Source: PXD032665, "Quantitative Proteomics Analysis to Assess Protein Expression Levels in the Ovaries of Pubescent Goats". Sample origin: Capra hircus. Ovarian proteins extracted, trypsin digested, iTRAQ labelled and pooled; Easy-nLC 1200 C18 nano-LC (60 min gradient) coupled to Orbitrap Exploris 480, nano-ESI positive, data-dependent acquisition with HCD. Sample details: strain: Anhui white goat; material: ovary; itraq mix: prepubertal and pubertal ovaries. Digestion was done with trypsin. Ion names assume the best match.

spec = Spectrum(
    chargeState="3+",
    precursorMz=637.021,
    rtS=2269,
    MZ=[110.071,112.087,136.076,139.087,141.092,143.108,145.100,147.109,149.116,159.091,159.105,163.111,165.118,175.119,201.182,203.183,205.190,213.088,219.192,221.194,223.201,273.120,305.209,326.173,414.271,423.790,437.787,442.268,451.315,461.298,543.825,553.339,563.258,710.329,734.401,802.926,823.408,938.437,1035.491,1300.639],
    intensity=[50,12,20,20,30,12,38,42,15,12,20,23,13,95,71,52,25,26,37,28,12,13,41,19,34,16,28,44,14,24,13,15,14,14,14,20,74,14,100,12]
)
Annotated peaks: y1 +R = 175.119, y4 +SWD = 563.258, y5 +F = 710.329, y6 +L = 823.408, y7 +D = 938.437, y8 +P = 1035.491, y9 2+ +K(itraq8) = 734.401, b1 +(itraq8)-H = 442.268, b2 2+ +K(itraq8) = 437.787, b4 2+ +PD = 543.825, y2-NH3 = 273.120, a1 = 414.271, int. PD = 213.088, int. PDL = 326.173, Imm-H = 110.071, Imm-R-NH3 = 112.087, Imm-W = 159.091
Proposed peptide: (itraq8)-HK(itraq8)PDLFSWDR
Confidence: almost certain, 99%
Explained intensity: 49%; Measured neutral mass: 1908.041 Da; Order taken from the database: S7-D9